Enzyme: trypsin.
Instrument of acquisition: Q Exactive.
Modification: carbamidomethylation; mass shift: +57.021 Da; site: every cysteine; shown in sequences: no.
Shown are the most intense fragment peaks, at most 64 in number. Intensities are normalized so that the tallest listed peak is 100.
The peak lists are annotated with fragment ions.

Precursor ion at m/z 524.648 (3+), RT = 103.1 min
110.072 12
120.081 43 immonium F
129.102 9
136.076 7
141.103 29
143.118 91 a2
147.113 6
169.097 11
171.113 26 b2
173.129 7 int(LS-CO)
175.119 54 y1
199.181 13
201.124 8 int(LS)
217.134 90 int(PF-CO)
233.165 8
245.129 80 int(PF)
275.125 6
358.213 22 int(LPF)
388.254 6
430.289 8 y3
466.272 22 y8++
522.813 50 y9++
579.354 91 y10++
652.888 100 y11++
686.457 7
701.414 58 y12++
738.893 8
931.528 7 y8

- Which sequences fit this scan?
  GLPFLLSALTEVRR
Match probability: 0.99

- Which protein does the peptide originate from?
  Glycosyl transferase, group 1 family protein (MXAN_7187, Q1CWC3), residues 224 to 237.